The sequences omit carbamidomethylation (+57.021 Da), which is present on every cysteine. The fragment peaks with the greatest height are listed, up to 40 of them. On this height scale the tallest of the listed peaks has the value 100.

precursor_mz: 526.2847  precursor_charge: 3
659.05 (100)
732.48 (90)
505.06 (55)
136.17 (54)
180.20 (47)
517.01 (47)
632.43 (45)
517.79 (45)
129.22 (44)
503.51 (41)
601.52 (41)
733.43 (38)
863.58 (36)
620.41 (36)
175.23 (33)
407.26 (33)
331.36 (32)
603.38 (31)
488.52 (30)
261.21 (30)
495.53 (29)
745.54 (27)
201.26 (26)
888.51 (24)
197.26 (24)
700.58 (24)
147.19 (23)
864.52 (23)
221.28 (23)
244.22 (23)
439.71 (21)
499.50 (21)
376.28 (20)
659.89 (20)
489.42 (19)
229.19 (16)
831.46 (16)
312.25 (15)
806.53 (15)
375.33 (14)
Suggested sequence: LM(+15.99)DISQQLETVKR
ID confidence: 0.99
Modifications: oxidation on M2; Formula: C66H117N19O23S; Calculated mass: 1575.8290 Da; Cleavages seen: 7 of 12; Observed mass: 1575.832 Da
Fragment assignments:
659.05 (100) "y11++"
732.48 (90) "y12++"
505.06 (55) "none"
136.17 (54) "none"
180.20 (47) "none"
517.01 (47) "none"
632.43 (45) "y5"
517.79 (45) "none"
129.22 (44) "none"
503.51 (41) "y4"
601.52 (41) "y10++"
733.43 (38) "none"
863.58 (36) "none"
620.41 (36) "none"
175.23 (33) "y1"
407.26 (33) "none"
331.36 (32) "none"
603.38 (31) "none"
488.52 (30) "none"
261.21 (30) "b2"
495.53 (29) "none"
745.54 (27) "y6"
201.26 (26) "none"
888.51 (24) "none"
197.26 (24) "none"
700.58 (24) "none"
147.19 (23) "none"
864.52 (23) "none"
221.28 (23) "none"
244.22 (23) "none"
439.71 (21) "y11+++"
499.50 (21) "none"
376.28 (20) "b3"
659.89 (20) "none"
489.42 (19) "none"
229.19 (16) "none"
831.46 (16) "none"
312.25 (15) "none"
806.53 (15) "none"
375.33 (14) "none"

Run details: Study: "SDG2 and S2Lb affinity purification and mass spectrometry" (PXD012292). This one is from Arabidopsis thaliana. Sample conditions: material: seedlings; time: 10 days old. Protein cleavage by trypsin. Instrument | Orbitrap Fusion. Expect fragment mass errors of up to 0.5 m/z.